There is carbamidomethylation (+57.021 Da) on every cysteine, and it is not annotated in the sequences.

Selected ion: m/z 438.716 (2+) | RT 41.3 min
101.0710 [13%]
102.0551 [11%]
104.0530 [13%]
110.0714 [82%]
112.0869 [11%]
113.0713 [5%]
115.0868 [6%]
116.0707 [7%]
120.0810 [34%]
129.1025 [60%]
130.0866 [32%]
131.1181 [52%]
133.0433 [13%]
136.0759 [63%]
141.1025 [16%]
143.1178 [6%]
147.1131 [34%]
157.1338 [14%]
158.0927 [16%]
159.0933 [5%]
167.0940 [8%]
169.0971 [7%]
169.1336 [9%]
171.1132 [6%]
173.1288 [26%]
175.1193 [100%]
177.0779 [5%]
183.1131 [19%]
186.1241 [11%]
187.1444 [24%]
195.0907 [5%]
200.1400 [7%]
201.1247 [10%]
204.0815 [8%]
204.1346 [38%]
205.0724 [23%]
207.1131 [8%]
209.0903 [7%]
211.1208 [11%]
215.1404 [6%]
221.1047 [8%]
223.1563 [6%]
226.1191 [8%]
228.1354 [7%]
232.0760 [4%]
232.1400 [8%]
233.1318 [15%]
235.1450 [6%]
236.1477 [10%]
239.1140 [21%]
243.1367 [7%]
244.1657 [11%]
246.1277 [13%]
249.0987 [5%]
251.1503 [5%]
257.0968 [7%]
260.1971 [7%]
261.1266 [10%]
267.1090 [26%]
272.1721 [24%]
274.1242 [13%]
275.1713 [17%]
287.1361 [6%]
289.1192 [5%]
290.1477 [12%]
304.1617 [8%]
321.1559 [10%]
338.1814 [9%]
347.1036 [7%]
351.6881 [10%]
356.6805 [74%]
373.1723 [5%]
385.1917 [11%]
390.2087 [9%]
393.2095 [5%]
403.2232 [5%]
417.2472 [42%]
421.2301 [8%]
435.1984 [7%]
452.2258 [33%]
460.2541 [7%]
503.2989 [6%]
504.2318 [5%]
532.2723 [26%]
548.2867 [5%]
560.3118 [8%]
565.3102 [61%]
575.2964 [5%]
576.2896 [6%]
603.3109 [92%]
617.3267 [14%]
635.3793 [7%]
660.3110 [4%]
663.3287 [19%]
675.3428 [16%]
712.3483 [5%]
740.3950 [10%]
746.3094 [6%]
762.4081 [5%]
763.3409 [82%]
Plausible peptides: {"LCADLER": 0.95, "LCADIER": 0.05}
These differ only by I and L, which have the same mass.
Calculated mass: 875.4171 Da
Explained intensity: 26%
Backbone bonds with an ion: 6 of 6
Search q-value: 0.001
Measured neutral mass: 875.417 Da
What each peak is, taking the likeliest candidate: y1 = 175.1193, y5 = 603.3109, y6 = 763.3409, y3 = 417.2472, y4 = 532.2723, y1-NH3 = 158.0927, a2 = 246.1277, b2 = 274.1242, immonium C(cam) = 133.0433, immonium R-NH3 = 112.0869, immonium E = 102.0551, y2 = 304.1617, int CAD = 347.1036, y2-NH3 = 287.1361, y6-NH3 = 746.3094, y6-H2O^2 = 373.1723

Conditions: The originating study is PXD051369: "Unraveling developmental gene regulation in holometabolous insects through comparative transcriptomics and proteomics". The sample is from Bombyx mori. The sample: material: whole animal; time: pupa, day 3 post-pupation; stage: pupa. Digested with trypsin. Instrument used: Orbitrap Exploris 480. Fragmentation used: HCD.